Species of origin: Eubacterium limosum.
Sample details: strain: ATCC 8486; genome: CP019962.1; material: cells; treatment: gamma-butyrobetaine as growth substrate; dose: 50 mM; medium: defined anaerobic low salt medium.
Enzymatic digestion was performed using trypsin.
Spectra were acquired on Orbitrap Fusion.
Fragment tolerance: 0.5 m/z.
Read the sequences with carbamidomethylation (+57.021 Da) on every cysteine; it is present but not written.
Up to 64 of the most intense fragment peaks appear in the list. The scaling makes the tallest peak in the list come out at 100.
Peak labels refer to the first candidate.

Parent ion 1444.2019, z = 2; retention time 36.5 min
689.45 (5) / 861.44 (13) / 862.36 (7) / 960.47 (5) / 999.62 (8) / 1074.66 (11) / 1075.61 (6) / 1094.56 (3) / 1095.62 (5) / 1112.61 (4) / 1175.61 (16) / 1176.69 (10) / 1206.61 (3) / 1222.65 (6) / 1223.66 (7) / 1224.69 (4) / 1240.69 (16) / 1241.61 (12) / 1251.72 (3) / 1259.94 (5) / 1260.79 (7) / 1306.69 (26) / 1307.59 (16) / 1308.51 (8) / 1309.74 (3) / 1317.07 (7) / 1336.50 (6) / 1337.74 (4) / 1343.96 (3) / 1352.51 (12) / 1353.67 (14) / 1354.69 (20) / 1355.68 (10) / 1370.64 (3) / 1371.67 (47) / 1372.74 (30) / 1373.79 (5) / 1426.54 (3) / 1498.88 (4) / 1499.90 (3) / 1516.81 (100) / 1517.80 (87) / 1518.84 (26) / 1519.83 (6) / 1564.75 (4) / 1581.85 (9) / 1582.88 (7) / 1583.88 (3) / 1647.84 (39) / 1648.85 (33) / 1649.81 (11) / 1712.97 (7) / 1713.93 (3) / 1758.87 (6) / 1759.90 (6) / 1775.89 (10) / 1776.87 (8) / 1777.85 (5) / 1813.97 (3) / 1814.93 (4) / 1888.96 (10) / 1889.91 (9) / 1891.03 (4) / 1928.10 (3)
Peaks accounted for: 689.45 -> y6, 861.44 -> y8, 960.47 -> y9, 1074.66 -> y10, 1175.61 -> y11, 1306.69 -> y12, 1516.81 -> y14, 1647.84 -> y15, 1775.89 -> y16, 1888.96 -> y17, 1352.51 -> y25(2+), 999.62 -> b10, 1112.61 -> b11, 1240.69 -> b12, 1371.67 -> b13, 1581.85 -> b15, 1712.97 -> b16, 1813.97 -> b17, 1928.10 -> b18, 1498.88 -> y14-H2O, 1758.87 -> y16-NH3, 1094.56 -> b11-H2O, 1095.62 -> b11-NH3, 1222.65 -> b12-H2O, 1223.66 -> b12-NH3, 1353.67 -> b13-H2O, 1354.69 -> b13-NH3, 1564.75 -> b15-NH3, 862.36 -> y8 isotope, 1075.61 -> y10 isotope, 1176.69 -> y11 isotope, 1224.69 -> b12-NH3 isotope, 1241.61 -> b12 isotope, 1307.59 -> y12 isotope, 1355.68 -> b13-NH3 isotope, 1372.74 -> b13 isotope, 1499.90 -> y14-H2O isotope, 1517.80 -> y14 isotope, 1582.88 -> b15 isotope, 1648.85 -> y15 isotope, 1713.93 -> b16 isotope, 1759.90 -> y16-NH3 isotope, 1776.87 -> y16 isotope, 1814.93 -> b17 isotope, 1889.91 -> y17 isotope
Top hit: LAALGQNDTDLQMPIMTNVGDEAWGVK
Estimated probability: 0.99
Alternative assignments: none in contention
Mods: none | Molecular formula: C124H199N33O42S2 | Monoisotopic mass: 2886.3892 Da | Error: +0.0 ppm | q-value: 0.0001 | Protein: Acetyl-CoA decarbonylase/synthase complex subunit delta (acsD, A0AAC9QTQ6) | Organism: Eubacterium limosum | Stretches of unproven order: L1-A2, A3-D10, P14-I15, G20-D21, E22-K27